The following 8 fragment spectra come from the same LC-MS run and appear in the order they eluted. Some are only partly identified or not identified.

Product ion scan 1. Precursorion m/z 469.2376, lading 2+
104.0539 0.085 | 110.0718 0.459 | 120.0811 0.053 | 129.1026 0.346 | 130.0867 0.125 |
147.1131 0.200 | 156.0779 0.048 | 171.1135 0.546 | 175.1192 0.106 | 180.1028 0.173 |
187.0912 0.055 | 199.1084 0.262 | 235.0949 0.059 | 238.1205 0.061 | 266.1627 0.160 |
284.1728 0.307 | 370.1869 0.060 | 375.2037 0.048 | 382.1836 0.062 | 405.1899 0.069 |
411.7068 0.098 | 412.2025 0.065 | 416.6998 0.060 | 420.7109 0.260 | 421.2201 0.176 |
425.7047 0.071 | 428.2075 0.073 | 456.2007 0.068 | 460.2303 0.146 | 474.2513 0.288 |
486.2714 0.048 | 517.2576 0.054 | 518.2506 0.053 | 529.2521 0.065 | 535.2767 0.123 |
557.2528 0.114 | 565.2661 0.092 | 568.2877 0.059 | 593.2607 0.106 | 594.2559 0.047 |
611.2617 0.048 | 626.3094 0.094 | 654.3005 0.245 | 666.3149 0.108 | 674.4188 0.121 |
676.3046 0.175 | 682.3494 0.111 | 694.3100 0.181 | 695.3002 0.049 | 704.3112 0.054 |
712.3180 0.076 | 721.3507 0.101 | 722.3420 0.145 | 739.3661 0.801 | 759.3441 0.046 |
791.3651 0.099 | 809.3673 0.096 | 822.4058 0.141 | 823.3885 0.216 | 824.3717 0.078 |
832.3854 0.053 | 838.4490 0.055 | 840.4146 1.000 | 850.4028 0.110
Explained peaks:
H immonium 110.0718
F immonium 120.0811
y1-H2O 129.1026
y1-NH3 130.0867
y1 147.1131
a2 171.1135
b2 199.1084
b3-H2O 238.1205
y2-H2O 266.1627
y2 284.1728
y6^2 370.1869
y7-H2O^2 411.7068
y7^2 420.7109
GFNH internal 456.2007
p-H2O^2 460.2303
y4-NH3 518.2506
y4 535.2767
a6 626.3094
b6 654.3005
y5 682.3494
y6-NH3 722.3420
y6 739.3661
b7 791.3651
y7-H2O 822.4058
y7-NH3 823.3885
y7 840.4146
Candidate: PTGFNHHK
ID confidence: 0.99
Next best: none in contention
Explained intensity: 65%
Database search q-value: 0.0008

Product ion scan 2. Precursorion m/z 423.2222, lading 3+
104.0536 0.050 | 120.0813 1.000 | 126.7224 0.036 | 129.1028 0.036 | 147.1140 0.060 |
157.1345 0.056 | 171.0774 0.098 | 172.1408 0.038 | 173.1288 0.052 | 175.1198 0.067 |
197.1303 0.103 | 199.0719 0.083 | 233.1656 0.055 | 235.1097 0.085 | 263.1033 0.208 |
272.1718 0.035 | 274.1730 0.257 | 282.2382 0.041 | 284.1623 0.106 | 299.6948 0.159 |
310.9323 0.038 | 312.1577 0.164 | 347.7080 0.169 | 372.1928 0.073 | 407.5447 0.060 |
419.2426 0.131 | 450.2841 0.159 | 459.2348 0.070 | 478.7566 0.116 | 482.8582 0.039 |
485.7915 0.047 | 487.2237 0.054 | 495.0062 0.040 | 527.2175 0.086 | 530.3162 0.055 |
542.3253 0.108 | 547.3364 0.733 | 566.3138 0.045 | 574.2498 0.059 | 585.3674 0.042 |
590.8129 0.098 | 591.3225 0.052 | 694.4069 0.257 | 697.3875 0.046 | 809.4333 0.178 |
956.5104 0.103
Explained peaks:
F immonium 120.0813
y1-H2O 129.1028
y1 147.1140
a2 171.0774
b2 199.0719
FD-CO internal 235.1097
FD internal 263.1033
y4^2 274.1730
a3 284.1623
b3 312.1577
y5^2 347.7080
E[Dehydrated]IF internal 372.1928
y3 450.2841
y7^2 478.7566
E[Dehydrated]IFD internal 487.2237
y4-NH3 530.3162
y4 547.3364
b5 574.2498
y9^2 590.8129
y5 694.4069
y6 809.4333
y7 956.5104
Candidate: SE[Dehydrated]IFDFPFRK
ID confidence: 0.70
Next best: S[Dehydrated]EIFDFPFRK (prob. 0.15)

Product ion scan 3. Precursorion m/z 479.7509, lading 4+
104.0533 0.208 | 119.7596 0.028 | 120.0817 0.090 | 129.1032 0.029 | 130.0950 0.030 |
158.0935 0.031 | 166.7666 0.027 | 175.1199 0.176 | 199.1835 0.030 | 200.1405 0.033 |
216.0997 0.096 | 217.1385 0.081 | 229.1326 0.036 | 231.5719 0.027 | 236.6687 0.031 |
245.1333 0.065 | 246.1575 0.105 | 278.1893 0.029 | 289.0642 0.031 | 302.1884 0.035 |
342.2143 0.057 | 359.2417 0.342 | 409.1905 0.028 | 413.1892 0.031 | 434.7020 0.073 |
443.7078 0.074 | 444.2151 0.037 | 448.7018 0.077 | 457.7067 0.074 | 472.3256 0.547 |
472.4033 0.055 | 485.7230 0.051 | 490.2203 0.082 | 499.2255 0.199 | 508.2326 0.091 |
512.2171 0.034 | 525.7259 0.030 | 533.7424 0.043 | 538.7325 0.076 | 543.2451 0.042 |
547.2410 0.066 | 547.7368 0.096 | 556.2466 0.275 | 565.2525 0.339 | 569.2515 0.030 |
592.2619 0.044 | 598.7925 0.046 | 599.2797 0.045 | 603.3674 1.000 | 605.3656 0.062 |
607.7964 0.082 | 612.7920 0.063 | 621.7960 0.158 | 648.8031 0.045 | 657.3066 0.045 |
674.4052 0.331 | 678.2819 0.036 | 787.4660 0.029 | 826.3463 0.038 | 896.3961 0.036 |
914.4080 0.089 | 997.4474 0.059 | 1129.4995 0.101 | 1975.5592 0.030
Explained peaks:
M immonium 104.0533
F immonium 120.0817
y1-NH3 158.0935
y1 175.1199
TN internal 216.0997
ML-CO internal 217.1385
y2-NH3 229.1326
y4^2 236.6687
ML internal 245.1333
y2 246.1575
y5^2 302.1884
y3-NH3 342.2143
y3 359.2417
b8-H2O^2 448.7018
b8^2 457.7067
y4 472.3256
b9-H2O^2 499.2255
b9^2 508.2326
b10-H2O^2 556.2466
b10^2 565.2525
y5 603.3674
b11-H2O^2 612.7920
b11^2 621.7960
b12-NH3^2 648.8031
b12^2 657.3066
y6 674.4052
b6-H2O 678.2819
b7-NH3 826.3463
b8-H2O 896.3961
b8 914.4080
b9-H2O 997.4474
b10 1129.4995
Candidate: EKEHGDFATNLAMLLAR
ID confidence: 0.99
Next best: none in contention
Explained intensity: 77%
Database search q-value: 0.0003

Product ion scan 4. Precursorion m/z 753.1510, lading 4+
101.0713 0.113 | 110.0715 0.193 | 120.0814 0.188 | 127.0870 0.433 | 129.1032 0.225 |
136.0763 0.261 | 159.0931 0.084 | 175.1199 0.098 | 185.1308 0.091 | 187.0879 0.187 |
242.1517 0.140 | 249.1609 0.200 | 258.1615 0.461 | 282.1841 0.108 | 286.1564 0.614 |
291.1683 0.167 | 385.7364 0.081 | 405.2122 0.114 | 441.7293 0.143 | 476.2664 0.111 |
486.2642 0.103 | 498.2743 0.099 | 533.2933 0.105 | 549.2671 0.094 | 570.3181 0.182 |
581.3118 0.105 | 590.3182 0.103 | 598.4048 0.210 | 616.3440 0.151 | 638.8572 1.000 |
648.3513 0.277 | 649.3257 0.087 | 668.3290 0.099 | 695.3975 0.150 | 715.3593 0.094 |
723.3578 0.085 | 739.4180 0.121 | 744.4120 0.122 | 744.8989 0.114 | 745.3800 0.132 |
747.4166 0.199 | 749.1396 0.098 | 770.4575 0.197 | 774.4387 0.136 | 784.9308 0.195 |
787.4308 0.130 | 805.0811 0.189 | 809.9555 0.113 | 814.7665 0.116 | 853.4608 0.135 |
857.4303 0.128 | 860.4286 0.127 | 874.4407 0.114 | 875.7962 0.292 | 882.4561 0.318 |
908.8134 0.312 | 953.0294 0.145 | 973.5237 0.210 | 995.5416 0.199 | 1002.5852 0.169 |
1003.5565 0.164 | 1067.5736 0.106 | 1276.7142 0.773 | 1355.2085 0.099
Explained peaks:
H immonium 110.0715
Y immonium 136.0763
W immonium 159.0931
y1 175.1199
LA internal 185.1308
a2 258.1615
PLA internal 282.1841
b2 286.1564
y8^2 441.7293
y9^2 498.2743
b5-NH3 581.3118
y11^2 590.3182
y6 616.3440
y12^2 638.8572
y13^2 695.3975
b13-NH3^2 723.3578
y7 745.3800
y15^2 774.4387
y16^2 809.9555
y17^2 853.4608
y25^3 875.7962
y8 882.4561
y26^3 908.8134
y9 995.5416
y12 1276.7142
Candidate: VWVNVDRYGNTSAASIPLALHEALT[Formyl]AGR
ID confidence: 0.35
Next best: none in contention

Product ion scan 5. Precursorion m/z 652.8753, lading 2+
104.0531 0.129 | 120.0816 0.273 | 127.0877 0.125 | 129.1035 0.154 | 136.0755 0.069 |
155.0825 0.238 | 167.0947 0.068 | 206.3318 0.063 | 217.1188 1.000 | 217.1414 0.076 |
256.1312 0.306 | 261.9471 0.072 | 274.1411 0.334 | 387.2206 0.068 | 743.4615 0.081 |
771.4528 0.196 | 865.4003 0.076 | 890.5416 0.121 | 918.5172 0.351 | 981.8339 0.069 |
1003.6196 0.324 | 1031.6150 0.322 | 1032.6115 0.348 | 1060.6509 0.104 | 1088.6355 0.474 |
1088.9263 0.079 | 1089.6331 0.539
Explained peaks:
F immonium 120.0816
GP-CO internal 127.0877
GP internal 155.0825
y2 217.1188
y3-H2O 256.1312
y3 274.1411
y4 387.2206
a7 743.4615
b7 771.4528
b8 918.5172
b9 1031.6150
b9+i 1032.6115
b10 1088.6355
b10+i 1089.6331
Candidate: RPIGSFIFLGPT
ID confidence: 0.85
Next best: none in contention
Explained intensity: 77%
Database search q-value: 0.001

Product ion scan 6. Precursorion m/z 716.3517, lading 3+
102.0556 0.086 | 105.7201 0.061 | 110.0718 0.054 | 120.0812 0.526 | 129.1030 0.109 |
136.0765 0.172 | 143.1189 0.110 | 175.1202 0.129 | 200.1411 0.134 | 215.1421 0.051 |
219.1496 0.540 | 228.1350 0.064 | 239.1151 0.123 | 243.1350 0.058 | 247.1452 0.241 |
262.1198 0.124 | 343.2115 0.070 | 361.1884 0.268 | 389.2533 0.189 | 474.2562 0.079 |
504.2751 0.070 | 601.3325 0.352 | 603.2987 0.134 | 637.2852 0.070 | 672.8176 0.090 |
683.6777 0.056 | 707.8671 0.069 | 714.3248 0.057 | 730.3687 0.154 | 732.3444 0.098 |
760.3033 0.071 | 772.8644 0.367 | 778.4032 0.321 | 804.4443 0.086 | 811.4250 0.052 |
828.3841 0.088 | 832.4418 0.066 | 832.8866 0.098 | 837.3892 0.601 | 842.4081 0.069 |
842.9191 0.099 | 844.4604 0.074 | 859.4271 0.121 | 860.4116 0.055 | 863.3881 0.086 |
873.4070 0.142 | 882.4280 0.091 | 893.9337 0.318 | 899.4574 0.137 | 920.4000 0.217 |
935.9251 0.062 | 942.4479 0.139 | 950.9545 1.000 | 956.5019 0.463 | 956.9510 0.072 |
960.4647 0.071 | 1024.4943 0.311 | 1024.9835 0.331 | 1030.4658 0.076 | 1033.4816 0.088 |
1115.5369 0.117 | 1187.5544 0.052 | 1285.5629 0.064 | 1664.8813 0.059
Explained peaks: nothing assigned
Candidate: unknown

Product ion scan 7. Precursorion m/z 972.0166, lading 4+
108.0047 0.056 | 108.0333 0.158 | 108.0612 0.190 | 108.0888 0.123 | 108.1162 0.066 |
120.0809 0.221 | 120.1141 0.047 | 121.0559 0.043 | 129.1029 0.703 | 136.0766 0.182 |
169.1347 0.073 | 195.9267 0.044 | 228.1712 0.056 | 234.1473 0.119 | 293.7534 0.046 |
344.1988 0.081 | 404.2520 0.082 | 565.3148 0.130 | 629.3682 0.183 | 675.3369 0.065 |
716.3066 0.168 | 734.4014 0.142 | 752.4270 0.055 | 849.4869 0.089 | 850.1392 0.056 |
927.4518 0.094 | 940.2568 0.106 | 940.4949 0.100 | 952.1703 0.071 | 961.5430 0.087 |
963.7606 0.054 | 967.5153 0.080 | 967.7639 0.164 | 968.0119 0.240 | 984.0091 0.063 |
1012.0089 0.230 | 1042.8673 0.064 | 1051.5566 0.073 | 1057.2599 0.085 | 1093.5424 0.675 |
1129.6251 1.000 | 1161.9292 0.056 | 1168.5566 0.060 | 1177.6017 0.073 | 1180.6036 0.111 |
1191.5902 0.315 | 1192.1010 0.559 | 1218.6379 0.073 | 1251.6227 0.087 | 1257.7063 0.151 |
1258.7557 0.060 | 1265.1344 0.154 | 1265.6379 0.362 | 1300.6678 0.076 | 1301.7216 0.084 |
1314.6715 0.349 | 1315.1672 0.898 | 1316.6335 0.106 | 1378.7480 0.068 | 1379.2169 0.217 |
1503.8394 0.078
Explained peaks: nothing assigned
Candidate: unknown

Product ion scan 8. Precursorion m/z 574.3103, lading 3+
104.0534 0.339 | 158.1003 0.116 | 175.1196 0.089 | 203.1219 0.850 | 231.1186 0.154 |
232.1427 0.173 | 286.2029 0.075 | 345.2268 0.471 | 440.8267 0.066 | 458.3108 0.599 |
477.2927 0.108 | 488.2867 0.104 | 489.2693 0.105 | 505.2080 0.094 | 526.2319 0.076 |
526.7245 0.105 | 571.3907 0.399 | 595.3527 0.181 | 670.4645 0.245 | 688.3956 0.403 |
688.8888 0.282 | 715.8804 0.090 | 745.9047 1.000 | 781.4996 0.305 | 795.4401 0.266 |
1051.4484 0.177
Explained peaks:
M immonium 104.0534
y1 175.1196
a2 203.1219
b2 231.1186
y2 232.1427
y5^2 286.2029
y3 345.2268
y4 458.3108
y9^2 488.2867
y5 571.3907
y11^2 595.3527
y6 670.4645
y12^2 688.3956
y13^2 745.9047
y14^2 795.4401
b9 1051.4484
Candidate: MVDWTIPGEVLILGR and a sodium ion in place of a proton (+21.982 Da), position not fixed by the fragments
ID confidence: 0.90
Next best: none in contention

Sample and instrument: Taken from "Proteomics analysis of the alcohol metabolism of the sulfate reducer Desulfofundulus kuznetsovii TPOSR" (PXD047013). The sample material stems from Desulfofundulus sp. TPOSR. The sample: strain: TPOSR (DSM 110707); genome: GCF_011393055.1; material: cells; treatment: lactate (20 mM) as electron donor; time: mid-exponential phase. Protease for the digest: trypsin. The instrument in this experiment was Orbitrap Exploris 480; ions were fragmented by HCD.